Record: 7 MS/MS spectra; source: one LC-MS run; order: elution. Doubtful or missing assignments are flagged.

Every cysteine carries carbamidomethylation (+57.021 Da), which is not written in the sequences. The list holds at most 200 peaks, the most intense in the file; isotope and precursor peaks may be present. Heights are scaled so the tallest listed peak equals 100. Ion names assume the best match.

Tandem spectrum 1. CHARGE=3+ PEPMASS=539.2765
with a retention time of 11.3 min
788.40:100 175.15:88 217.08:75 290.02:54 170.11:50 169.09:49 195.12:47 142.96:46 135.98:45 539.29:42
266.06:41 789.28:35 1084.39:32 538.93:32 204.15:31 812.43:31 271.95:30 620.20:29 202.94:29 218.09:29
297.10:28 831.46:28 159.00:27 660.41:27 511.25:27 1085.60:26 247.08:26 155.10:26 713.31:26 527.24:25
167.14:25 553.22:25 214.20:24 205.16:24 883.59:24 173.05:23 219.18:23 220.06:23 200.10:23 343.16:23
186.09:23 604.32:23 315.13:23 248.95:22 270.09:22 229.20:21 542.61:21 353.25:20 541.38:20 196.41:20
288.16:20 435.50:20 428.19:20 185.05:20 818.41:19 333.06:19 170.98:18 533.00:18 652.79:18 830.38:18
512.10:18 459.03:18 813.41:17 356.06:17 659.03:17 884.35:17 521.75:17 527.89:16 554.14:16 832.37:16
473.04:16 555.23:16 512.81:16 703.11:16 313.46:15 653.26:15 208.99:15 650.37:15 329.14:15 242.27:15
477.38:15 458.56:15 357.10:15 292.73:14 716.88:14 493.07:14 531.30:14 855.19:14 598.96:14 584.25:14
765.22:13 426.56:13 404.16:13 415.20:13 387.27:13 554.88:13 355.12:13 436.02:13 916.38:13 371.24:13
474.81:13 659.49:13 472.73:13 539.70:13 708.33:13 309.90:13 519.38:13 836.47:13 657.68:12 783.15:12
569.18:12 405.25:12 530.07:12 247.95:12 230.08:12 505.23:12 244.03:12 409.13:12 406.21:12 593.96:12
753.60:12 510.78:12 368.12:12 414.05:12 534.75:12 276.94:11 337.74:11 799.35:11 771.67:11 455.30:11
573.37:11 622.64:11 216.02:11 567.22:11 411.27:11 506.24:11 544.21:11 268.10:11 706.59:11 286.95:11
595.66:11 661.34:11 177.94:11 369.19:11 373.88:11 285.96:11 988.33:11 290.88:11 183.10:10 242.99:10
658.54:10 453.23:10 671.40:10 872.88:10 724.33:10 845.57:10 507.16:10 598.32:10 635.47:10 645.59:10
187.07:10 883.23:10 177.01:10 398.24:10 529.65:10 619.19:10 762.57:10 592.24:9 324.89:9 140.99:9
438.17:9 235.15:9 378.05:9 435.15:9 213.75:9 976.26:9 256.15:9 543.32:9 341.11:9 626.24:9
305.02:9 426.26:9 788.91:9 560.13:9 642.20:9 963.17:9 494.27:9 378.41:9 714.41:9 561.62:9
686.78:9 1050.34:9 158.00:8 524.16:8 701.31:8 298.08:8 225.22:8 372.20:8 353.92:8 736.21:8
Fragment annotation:
y7: 788.40
b2: 142.96
y10: 1084.39
y2: 204.15
y5: 620.20
Imm-W: 159.00
y3: 333.06
y8: 916.38
Top candidate: AASDSVPAKPATWEGK at M+1
Confidence: less likely
Alternatives: SASSSPETRSRTPPR (less likely)
The evidence is split between these peptides.
Precursor neutral mass: 1614.808 Da (M+1 peak)

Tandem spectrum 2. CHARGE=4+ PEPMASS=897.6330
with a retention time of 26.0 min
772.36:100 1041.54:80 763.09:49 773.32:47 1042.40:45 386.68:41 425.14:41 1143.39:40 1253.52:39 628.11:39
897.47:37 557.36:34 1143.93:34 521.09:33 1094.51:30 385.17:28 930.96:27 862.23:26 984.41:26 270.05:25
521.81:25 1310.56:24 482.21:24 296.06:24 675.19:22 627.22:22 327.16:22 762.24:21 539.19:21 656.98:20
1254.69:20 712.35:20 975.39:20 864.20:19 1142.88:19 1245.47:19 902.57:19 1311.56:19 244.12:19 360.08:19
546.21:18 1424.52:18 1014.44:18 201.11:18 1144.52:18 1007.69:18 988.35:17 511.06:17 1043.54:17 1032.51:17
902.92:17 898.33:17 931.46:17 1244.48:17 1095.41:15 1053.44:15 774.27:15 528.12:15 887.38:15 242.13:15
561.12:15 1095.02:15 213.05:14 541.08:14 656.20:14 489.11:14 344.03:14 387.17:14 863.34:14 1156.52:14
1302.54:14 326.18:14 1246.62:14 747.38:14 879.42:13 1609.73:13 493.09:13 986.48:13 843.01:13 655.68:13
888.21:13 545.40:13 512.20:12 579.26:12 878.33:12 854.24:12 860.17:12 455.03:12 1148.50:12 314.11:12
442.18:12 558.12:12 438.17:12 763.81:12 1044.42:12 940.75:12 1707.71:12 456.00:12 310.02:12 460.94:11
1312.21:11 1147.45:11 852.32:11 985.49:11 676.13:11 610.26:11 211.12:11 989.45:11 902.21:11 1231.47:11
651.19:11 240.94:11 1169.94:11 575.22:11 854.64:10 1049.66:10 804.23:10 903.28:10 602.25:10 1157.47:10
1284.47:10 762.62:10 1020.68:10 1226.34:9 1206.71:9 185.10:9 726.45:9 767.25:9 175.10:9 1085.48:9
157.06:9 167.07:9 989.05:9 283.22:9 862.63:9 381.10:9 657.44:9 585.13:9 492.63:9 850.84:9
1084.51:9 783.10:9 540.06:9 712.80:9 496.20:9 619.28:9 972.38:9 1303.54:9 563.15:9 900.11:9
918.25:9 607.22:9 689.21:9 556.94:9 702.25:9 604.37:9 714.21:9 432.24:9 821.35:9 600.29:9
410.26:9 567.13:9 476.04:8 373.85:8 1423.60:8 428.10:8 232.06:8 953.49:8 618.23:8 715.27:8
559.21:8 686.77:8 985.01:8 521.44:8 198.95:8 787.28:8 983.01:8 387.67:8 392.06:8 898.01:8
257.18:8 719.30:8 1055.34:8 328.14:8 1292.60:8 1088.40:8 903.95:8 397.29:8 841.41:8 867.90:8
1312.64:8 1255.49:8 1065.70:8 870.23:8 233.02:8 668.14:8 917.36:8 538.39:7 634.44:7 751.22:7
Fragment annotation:
y7: 772.36
y10: 1041.54
y7 isotope: 773.32
y10 isotope: 1042.40
y7++ or b9++: 386.68
y23++: 1143.39
y12: 1253.52
y22++: 1094.51
y19++: 930.96
y9: 984.41
y13: 1310.56
b8: 675.19
y12 isotope: 1254.69
y13 isotope: 1311.56
b7: 546.21
b11: 988.35
b7-H2O: 528.12
y8: 887.38
b5: 344.03
y11: 1156.52
y16: 1609.73
b8 isotope: 676.13
b14: 1231.47
y11 isotope: 1157.47
b15-H2O: 1284.47
y1: 175.10
y1-H2O: 157.06
y5-H2O: 600.29
y14: 1423.60
y2: 232.06
y5: 618.23
y13-H2O: 1292.60
a13: 1088.40
b10-H2O: 841.41
Top candidate: GGGGDMAEPSEAGDAPPDDGPPGELGPDGPDGPEEKGR at M+1
Confidence: almost certain
Alternatives: none in contention
Mods: none; Protein: U1 small nuclear ribonucleoprotein 70 kDa (SNRNP70, P08621); Precursor neutral mass: 3586.503 Da (M+1 peak); Order taken from the database: G1-D5, M6-A7, P9-E11, A12-D14, P17-D19, G20-P22, G23-E24, G32-P33, E34-K36

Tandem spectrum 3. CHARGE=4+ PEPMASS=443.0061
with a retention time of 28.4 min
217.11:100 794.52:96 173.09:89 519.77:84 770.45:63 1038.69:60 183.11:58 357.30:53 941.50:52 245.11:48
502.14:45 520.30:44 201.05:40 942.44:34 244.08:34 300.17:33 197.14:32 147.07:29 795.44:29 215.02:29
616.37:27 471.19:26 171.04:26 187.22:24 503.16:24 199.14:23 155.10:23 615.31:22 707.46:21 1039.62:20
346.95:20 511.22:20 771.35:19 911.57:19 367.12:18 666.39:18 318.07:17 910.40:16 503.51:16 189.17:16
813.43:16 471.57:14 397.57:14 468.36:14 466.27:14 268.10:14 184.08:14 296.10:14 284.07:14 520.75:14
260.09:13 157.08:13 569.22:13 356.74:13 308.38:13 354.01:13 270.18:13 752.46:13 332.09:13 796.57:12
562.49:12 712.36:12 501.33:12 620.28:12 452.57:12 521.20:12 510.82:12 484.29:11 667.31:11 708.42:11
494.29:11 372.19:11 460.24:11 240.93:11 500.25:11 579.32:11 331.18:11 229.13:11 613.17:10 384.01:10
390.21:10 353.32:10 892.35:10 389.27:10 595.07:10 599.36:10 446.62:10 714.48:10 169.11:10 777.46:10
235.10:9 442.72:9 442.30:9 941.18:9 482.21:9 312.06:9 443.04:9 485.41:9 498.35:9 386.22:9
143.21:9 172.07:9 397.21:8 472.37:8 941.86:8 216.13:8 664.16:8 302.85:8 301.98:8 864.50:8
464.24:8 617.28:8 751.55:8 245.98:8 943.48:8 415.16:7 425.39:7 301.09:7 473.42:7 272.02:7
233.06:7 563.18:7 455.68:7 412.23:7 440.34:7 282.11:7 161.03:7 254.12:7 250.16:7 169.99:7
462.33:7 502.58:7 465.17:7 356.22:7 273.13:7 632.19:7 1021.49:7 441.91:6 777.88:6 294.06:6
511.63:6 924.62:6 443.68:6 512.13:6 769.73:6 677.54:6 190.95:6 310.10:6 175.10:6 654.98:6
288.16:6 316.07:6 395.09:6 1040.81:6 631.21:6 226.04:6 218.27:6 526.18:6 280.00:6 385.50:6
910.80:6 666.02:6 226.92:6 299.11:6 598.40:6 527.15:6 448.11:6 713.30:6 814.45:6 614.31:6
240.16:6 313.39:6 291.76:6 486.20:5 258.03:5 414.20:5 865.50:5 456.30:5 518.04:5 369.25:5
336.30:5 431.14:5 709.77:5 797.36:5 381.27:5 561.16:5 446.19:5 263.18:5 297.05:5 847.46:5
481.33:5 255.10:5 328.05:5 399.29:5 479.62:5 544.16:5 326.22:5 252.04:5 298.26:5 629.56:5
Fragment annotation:
y6: 794.52
y8++: 519.77
y8: 1038.69
y7: 941.50
b5: 502.14
b2-H2O: 197.14
y1: 147.07
y6 isotope: 795.44
b2: 215.02
y7++: 471.19
y5: 707.46
y8 isotope: 1039.62
y2: 260.09
y9++: 569.22
y5 isotope: 708.42
y4: 579.32
y13++ or y6-NH3: 777.46
b4: 415.16
b6: 631.21
Top candidate: ITVTSEVPFSKRYLK at M+1
Confidence: almost certain
Alternatives: none in contention
Mods: none; Protein: Large ribosomal subunit protein eL22 (RPL22, P35268); Precursor neutral mass: 1767.995 Da (M+1 peak); Order taken from the database: I1-T2, V3-T4, R12-Y13

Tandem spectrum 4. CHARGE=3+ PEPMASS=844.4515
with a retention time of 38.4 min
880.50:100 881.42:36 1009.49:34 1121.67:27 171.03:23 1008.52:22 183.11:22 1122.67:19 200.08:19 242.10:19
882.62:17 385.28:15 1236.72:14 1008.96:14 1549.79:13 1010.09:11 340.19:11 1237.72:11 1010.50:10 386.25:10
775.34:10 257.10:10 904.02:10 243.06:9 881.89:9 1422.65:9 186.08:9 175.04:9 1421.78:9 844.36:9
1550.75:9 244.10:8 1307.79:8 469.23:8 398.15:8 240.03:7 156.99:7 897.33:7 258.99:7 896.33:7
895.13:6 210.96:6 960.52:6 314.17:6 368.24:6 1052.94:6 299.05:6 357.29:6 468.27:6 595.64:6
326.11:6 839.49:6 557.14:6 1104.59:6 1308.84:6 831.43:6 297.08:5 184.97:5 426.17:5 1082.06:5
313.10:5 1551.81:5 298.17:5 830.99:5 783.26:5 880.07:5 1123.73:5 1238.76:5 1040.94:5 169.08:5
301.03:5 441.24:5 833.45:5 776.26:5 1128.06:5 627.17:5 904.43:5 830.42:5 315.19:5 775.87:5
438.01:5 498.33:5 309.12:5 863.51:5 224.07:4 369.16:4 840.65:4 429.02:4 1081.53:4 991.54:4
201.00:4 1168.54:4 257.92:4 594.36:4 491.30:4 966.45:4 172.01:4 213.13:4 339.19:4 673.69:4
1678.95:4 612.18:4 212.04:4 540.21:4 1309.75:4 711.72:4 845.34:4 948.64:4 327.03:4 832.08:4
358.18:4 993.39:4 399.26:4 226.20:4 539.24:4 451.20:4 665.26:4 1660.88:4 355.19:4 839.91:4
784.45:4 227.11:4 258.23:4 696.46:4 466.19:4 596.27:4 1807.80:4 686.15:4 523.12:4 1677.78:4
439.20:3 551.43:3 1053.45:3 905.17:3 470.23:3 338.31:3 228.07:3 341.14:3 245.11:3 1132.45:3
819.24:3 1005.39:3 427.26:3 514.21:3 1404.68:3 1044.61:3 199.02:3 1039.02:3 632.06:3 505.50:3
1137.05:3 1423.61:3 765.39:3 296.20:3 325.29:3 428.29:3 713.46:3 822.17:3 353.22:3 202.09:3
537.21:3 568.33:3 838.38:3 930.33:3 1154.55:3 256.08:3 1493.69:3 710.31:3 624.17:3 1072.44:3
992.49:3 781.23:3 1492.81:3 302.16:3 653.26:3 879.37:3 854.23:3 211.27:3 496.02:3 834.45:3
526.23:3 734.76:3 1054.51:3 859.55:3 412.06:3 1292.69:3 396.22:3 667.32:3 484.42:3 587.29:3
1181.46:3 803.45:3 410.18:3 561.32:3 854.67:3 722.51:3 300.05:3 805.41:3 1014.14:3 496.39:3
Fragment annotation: none
Top candidate: unassigned
Precursor neutral mass: 2530.333 Da

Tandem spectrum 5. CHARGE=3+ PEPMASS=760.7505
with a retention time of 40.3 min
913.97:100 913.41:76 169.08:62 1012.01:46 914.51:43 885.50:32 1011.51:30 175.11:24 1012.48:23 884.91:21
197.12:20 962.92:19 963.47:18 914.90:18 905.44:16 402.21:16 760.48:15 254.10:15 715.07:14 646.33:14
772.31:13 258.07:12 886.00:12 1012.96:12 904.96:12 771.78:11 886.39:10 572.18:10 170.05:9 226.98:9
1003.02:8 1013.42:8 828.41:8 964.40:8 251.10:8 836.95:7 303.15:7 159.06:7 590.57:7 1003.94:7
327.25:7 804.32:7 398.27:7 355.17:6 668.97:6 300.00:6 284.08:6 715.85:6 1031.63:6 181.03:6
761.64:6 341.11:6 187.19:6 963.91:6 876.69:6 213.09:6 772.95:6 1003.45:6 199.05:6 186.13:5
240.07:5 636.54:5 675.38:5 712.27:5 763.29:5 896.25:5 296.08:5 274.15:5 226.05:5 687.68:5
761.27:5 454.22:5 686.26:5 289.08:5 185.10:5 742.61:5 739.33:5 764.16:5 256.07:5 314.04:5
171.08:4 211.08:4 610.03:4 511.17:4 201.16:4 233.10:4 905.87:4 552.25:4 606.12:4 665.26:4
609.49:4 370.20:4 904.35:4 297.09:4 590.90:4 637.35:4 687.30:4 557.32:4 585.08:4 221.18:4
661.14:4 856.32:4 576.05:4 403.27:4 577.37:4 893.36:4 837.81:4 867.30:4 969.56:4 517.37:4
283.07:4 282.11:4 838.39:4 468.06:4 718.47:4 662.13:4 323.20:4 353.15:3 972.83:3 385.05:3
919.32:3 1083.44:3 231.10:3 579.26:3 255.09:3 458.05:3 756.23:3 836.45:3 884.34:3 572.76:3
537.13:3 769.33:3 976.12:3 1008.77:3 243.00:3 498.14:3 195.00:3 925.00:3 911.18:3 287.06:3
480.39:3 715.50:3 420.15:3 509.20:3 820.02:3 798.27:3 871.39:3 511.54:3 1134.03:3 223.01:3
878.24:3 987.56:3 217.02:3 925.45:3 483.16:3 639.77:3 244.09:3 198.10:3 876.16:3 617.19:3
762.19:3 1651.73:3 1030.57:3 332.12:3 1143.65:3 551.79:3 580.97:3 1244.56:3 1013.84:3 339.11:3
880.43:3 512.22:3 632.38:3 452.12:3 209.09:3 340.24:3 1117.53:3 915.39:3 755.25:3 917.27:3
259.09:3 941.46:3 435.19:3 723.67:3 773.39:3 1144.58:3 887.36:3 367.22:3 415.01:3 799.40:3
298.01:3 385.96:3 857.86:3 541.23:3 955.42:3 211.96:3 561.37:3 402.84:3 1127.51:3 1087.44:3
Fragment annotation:
y16++: 913.97
y18++: 1012.01
y1: 175.11
y15++: 884.91
y17++: 962.92
y12++: 715.07
y13++: 772.31
b3: 258.07
y16-NH3++ or y16-H2O++: 904.96
y18-NH3++ or y18-H2O++: 1003.02
b4: 355.17
b5: 454.22
y4: 557.32
y8: 1030.57
y9: 1143.65
Top candidate: SGLPVGPENGVELSKEELIRR at M+1
Confidence: highly likely
Alternatives: SGLPVGPEN[Deamidated]GVELSKEELIRR (less likely)
A deamidated peptide is hard to tell from a heavier isotope of the unmodified one.
Mods: none; Protein: Signal recognition particle receptor subunit alpha (SRPRA, P08240); Precursor neutral mass: 2279.230 Da (M+1 peak); Order taken from the database: S1-L3, P7-E8, G10-E12, S14-E17, L18-R20

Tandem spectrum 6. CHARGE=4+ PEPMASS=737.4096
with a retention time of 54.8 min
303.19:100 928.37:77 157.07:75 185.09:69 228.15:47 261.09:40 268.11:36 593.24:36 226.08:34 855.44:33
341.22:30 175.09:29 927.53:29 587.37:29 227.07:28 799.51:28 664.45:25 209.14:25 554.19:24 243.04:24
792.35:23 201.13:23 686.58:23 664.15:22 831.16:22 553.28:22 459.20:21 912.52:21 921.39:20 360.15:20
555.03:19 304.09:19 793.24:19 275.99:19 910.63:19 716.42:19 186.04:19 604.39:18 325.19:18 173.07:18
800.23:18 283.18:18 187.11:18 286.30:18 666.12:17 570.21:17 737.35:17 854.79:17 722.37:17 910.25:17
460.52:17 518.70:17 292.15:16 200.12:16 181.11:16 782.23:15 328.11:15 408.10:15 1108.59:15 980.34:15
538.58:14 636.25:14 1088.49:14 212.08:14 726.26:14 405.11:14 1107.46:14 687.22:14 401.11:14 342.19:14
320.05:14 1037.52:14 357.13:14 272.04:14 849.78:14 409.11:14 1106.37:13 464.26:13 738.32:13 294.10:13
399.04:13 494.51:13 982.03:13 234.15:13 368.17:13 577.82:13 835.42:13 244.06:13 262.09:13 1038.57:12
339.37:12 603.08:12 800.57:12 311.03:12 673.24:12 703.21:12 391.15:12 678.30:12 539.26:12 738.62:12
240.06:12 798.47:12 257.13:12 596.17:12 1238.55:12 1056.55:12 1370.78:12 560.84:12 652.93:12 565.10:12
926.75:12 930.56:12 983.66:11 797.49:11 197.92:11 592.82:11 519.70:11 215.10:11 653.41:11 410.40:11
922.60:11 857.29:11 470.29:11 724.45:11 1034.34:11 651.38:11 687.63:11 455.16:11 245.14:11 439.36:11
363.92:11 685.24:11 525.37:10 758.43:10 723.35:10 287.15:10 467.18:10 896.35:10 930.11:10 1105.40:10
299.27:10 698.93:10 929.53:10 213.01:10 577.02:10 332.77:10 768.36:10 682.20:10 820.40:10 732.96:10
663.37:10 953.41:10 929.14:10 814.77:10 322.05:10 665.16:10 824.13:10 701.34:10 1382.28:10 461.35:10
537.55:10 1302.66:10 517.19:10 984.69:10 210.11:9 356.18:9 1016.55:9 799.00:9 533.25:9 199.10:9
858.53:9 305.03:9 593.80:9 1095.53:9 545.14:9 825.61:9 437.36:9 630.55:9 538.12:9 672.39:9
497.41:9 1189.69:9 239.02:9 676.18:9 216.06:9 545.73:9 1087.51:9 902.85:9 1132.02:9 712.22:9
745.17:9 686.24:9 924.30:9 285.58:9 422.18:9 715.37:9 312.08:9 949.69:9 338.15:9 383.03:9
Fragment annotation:
a2: 157.07
b2: 185.09
y2: 261.09
b3-H2O: 268.11
b6: 593.24
y5: 587.37
y7: 799.51
y4: 459.20
y8: 912.52
y3: 360.15
b7: 722.37
b10: 1108.59
b17++: 982.03
b8: 835.42
y14++: 798.47
b9-H2O: 930.56
y9: 983.66
b13++: 724.45
b7 isotope: 723.35
Top candidate: ALTVAHELLCNKPEEEKALLVQVVNK at M+1
Confidence: almost certain
Alternatives: none in contention
Mods: only the fixed ones; Protein: CCAAT/enhancer-binding protein zeta (CEBPZ, Q03701); Precursor neutral mass: 2945.609 Da (M+1 peak); Order taken from the database: A1-L2, T3-H6, L9-C10, N11-K12, E14-K17, L20-V21, N25-K26

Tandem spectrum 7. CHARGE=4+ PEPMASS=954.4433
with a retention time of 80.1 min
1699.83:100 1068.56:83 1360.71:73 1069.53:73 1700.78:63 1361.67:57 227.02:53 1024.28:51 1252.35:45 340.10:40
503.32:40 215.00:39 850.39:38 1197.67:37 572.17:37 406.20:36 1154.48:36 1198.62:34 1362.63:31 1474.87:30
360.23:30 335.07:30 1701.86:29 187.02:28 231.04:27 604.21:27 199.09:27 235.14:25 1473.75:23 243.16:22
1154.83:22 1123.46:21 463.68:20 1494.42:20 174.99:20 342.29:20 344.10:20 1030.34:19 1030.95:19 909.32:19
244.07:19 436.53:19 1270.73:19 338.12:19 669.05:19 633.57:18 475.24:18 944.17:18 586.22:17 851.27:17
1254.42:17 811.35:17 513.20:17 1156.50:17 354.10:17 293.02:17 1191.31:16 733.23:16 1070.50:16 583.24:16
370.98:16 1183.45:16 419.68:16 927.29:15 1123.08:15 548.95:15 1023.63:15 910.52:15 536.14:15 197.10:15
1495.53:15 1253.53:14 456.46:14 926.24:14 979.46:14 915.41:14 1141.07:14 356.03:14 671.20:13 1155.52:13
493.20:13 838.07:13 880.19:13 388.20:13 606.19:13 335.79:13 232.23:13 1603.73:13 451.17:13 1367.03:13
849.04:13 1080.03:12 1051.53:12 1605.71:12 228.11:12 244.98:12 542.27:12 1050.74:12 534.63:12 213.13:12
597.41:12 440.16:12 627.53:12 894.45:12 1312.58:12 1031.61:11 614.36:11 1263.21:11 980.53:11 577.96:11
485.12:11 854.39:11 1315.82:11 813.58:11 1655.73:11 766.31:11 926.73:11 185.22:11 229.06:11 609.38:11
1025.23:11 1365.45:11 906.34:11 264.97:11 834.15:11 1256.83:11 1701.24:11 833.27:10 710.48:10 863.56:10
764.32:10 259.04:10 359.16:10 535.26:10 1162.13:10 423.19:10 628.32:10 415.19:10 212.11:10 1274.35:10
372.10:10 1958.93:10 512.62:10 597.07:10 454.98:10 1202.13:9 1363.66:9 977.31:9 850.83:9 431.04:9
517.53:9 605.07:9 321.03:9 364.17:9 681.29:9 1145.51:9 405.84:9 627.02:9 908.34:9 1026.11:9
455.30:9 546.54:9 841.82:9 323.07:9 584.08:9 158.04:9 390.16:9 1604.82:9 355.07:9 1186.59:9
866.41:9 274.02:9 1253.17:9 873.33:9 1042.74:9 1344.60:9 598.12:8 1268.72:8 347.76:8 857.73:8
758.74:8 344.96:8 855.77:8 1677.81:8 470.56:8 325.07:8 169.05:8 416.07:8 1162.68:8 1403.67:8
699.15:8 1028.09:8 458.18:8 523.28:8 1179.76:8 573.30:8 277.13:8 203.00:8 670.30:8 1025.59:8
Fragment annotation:
y13: 1699.83
y8: 1068.56
y10: 1360.71
y13 isotope: 1700.78
y10 isotope: 1361.67
b2-NH3: 227.02
b10: 1024.28
b12: 1252.35
b5: 503.32
y13++: 850.39
y9: 1197.67
b6-H3PO4: 572.17
b9-H3PO4++: 406.20
b12-H3PO4: 1154.48
y9 isotope: 1198.62
y11: 1473.75
b11: 1123.46
y1: 174.99
b9: 909.32
b9-H3PO4: 811.35
b4: 388.20
y4: 597.41
b12-H3PO4++: 577.96
b10 isotope: 1025.23
b13: 1365.45
y5: 710.48
b9++: 455.30
b12 isotope: 1253.17
b21-H2O++: 1162.68
b14-H3PO4++: 699.15
b6-H3PO4 isotope: 573.30
b11-H3PO4: 1025.59
Top candidate: SRGSDS[Phospho]PAADVEIEYVTEEPEIYEPNFIFFKR
Confidence: highly likely
Alternatives: none in contention
Mods: phosphorylation on S6; Precursor mass error: -0.3 ppm; Protein: Splicing factor 3B subunit 2 (SF3B2, Q13435); Precursor neutral mass: 3813.744 Da; Order taken from the database: S1-S4, S6-A9, E14-E19, P20-E21, P25-F27, F29-K31

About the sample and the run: Species of origin: Homo sapiens. Cell lysis, immunoprecipitation with anti-S2P-RNAPII or IgG, on-bead digestion; EvoSep ONE LC coupled to Orbitrap Fusion Lumos with FAIMS Pro, label-free quantitation. Proteins were digested with trypsin. Fragmentation: HCD; instrument: Orbitrap Fusion Lumos. Low-resolution MS/MS; allow 0.5 m/z on fragment masses.